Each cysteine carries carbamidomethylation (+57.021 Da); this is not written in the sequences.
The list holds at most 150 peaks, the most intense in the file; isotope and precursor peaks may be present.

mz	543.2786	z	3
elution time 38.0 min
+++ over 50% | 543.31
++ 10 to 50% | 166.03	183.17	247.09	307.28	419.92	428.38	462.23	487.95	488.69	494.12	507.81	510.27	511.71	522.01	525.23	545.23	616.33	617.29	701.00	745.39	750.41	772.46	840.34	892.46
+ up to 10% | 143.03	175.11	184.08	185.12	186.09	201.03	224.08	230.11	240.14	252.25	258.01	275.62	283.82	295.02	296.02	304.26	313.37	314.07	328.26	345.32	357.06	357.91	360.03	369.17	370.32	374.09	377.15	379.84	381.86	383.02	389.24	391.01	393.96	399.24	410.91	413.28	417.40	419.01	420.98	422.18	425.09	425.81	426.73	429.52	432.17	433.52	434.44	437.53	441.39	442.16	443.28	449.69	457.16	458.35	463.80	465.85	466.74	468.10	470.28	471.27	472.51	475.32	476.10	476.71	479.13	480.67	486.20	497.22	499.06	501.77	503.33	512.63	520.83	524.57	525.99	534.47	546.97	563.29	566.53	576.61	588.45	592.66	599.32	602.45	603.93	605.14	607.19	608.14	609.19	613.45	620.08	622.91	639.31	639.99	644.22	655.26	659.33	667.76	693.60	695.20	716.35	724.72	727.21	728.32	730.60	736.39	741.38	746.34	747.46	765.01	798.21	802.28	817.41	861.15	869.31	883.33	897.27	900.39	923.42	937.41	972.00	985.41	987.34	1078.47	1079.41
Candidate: KVGGHAGEFGAEALER
Est. probability: 0.99
Modified residues: none
Chemical formula: C70H110N22O23
Theoretical neutral mass: 1626.8114 Da
Mass error: +1.6 ppm
Matched intensity: 12%
Order not fixed by the main ion series: G3-A6, G10-A11, E12-E15
Marked peaks: 175.11 [y1] | 617.29 [y5] | 745.39 [y7] | 892.46 [y8] | 511.71 [y9++] | 1078.47 [y10] | 701.00 [y14++] | 750.41 [y15++] | 736.39 [b8] | 599.32 [y5-H2O] | 304.26 [y2 or b7++] | 746.34 [y7 13C] | 1079.41 [y10 13C]

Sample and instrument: Protease for the digest: trypsin. Data were collected with HCD fragmentation on Orbitrap Fusion. Low-resolution MS/MS; allow 0.5 m/z on fragment masses.